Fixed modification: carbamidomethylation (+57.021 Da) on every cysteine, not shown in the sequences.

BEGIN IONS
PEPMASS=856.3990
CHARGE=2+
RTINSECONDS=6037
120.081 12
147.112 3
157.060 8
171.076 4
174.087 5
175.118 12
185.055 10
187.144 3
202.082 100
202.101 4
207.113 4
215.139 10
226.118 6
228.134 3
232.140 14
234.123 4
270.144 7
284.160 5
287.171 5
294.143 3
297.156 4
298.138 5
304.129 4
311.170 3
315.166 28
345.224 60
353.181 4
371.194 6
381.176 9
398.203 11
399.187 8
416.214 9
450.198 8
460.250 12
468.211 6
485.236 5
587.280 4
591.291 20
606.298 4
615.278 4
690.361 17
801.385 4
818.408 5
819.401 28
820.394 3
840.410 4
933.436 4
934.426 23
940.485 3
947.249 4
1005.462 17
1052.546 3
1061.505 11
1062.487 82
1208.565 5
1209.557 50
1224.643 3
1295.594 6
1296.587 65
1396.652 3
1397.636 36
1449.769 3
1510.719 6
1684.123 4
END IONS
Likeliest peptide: SNLTSFGADQ(deam)VMDLGR
ID confidence: 99%
Molecular formula: C71H114N20O27S | Calculated monoisotopic mass: 1710.7883 Da | Precursor error: -2.8 ppm | Bond coverage: 14 of 15 | From protein: Solute carrier family 15 member 3 (SLC15A3, Q8IY34) | Residues: 177-192 | Residues whose order the peaks leave open: S1-N2
Explained peaks: 202.082 b2+ | 1062.487 y10+ | 1296.587 y12+ | 345.224 y3+ | 1209.557 y11+ | 1397.636 y13+ | 315.166 b3+ | 819.401 y7+ | 934.426 y8+ | 591.291 y5+ | 1005.462 y9+ | 690.361 y6+ | 232.140 y2+ | 460.250 y4+ | 120.081 immonium F | 175.118 y1+ | 398.203 b4-H2O+ | 215.139 internal LT | 185.055 b2-NH3+ | 416.214 b4+ | 399.187 b4-NH3+ | 1510.719 y14+ | 174.087 a2+ | 485.236 b5-H2O+ | 287.171 a3+ | 298.138 b3-NH3+ | 801.385 y7-H2O+ | 297.156 b3-H2O+ | 228.134 internal NL | 187.144 internal LT-CO

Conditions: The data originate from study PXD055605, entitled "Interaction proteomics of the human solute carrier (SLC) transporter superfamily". Sample source (organism): Homo sapiens. Proteins were digested with trypsin. Spectra from Q Exactive, fragmentation method HCD.